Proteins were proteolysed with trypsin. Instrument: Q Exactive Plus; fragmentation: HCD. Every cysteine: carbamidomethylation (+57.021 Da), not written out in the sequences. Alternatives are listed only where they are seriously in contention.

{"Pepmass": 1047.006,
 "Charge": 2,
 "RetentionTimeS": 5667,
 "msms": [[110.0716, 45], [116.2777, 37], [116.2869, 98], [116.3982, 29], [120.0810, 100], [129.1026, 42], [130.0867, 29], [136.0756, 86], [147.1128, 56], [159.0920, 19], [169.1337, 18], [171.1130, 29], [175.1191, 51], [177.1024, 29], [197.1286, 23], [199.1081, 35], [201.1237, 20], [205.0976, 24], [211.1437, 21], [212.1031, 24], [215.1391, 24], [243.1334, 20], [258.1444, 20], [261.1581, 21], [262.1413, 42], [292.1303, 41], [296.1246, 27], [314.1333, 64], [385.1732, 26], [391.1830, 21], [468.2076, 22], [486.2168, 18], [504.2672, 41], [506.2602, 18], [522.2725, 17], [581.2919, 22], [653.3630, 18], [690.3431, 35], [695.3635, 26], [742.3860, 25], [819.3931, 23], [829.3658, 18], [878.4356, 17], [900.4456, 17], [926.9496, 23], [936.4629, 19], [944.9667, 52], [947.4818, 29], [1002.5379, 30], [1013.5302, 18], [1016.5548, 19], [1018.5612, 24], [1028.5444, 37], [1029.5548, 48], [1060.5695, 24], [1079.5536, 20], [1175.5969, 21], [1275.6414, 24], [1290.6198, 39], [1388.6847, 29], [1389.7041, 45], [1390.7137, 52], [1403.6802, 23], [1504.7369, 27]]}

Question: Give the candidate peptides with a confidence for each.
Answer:
  GFPTDATLDDIKEWLEDK [very high]

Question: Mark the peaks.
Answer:
m/z 120.0810: imm(F)
m/z 129.1026: y1-H2O
m/z 130.0867: y1-NH3
m/z 147.1128: y1
m/z 159.0920: imm(W)
m/z 177.1024: a2
m/z 205.0976: b2
m/z 262.1413: y2
m/z 296.1246: int(PTD-H2O)
m/z 314.1333: int(PTD)
m/z 385.1732: int(PTDA)
m/z 391.1830: y3
m/z 486.2168: int(PTDAT)
m/z 504.2672: y4
m/z 690.3431: y5
m/z 819.3931: y6
m/z 936.4629: y16-NH3++
m/z 944.9667: y16++
m/z 947.4818: y7
m/z 1060.5695: y8
m/z 1175.5969: y9
m/z 1290.6198: y10
m/z 1403.6802: b13
m/z 1504.7369: y12

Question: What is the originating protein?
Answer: Lupus La protein (SSB, P05455), residues 117 to 134.

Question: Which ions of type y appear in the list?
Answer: y1, y2, y3, y4, y5, y6, y7, y8, y9, y10, y12 and y16.